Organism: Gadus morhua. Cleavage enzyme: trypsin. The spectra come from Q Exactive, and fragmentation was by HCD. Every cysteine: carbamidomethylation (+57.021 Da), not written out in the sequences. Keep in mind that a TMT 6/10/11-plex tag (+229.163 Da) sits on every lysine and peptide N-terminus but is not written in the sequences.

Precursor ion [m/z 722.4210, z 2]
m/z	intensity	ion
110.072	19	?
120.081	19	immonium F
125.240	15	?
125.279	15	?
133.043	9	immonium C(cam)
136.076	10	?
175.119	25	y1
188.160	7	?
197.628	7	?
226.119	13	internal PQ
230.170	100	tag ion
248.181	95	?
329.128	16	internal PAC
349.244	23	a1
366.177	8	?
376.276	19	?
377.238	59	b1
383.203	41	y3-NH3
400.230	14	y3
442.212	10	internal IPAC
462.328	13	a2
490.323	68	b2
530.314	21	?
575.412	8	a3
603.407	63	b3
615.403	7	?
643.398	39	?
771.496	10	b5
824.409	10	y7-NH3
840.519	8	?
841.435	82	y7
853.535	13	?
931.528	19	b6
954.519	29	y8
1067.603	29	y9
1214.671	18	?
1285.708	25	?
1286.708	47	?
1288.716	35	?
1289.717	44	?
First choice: FIIPACLPQR
ID confidence: high
Next best: none
Mods: only the fixed ones
Calculated mass: 1442.8271 Da
Precursor mass error: +0.3 ppm
Share of listed intensity explained: 59%
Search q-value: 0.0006
Residues the ladder does not order: P4-A5, P8-Q9